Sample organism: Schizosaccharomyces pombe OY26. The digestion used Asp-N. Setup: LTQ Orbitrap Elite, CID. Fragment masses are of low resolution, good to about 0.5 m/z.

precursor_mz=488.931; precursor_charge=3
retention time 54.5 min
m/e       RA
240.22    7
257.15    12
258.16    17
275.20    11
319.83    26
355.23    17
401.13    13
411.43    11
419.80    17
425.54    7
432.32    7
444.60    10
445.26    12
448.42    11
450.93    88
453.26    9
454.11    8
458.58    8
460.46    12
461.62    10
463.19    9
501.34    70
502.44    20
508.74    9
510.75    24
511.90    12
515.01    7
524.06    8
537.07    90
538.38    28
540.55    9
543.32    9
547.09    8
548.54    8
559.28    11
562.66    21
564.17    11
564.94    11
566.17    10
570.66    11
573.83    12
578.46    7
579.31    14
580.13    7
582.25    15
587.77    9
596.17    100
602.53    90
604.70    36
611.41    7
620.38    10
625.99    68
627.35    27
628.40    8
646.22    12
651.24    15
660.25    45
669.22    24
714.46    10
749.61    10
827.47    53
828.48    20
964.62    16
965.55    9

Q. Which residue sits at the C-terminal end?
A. Lysine, K.

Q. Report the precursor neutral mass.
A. Take the m/z, subtract 1.00728, multiply what remains by 3, and you get 1463.771 Da.

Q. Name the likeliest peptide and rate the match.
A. DRLLESLHPEQK, 0.99

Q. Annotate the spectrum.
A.
257.15,y2-18
258.16,y2-17
275.20,y2
319.83,y5^2+
419.80,y7^2+
450.93,y11^3+
501.34,y4
502.44,y4 13C
596.17,b10^2+
620.38,y5-18
627.35,b5
628.40,b5 13C
660.25,b11^2+
714.46,b6
827.47,b7
828.48,b7 13C
964.62,b8
965.55,b8 13C

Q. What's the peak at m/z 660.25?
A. Peak m/z 660.25 -> b11^2+: the first 11 residues (DRLLESLHPEQ), charge 2+.

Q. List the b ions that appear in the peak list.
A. b5, b6, b7, b8, b10 and b11.